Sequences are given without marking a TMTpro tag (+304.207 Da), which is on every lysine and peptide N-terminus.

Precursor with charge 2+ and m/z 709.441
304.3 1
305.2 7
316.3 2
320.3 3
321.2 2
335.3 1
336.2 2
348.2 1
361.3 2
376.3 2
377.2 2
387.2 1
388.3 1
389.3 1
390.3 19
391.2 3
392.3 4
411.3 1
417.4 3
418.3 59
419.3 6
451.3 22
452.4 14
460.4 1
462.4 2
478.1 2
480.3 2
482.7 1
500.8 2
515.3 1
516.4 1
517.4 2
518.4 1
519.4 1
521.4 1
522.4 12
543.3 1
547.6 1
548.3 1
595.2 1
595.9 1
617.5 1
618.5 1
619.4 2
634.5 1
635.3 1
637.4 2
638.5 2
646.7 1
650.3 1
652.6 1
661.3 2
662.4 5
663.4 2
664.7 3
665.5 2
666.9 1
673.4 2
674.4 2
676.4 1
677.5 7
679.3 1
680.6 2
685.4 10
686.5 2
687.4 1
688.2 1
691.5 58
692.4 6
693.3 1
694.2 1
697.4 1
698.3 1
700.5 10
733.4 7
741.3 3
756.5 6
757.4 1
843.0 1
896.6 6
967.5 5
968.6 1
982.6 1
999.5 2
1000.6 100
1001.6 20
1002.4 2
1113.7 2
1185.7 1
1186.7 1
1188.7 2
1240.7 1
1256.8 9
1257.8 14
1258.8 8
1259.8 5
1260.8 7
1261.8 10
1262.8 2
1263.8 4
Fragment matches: {"390.3": "a1", "418.3": "b1", "419.3": "b1 isotope", "451.3": "y1", "522.4": "y2", "662.4": "b3", "663.4": "b3 isotope", "685.4": "y3", "686.5": "y3 isotope", "700.5": "precursor-18^2", "733.4": "b4", "756.5": "y4", "757.4": "y4 isotope", "896.6": "b5", "967.5": "b6", "968.6": "b6 isotope", "1000.6": "y6", "1001.6": "y6 isotope"}
Peptide: LPFAYAK
Estimated confidence: 98%
PTMs: only the fixed ones
Elemental formula: C57[13C]14H110N10[15N]4O15
Bonds covered: 5 of 6
Observed mass: 1416.867 Da

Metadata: Digestion enzyme: trypsin. Peptides were fragmented with CID and the spectra were recorded on Orbitrap Fusion Lumos. Fragment tolerance: 0.5 m/z.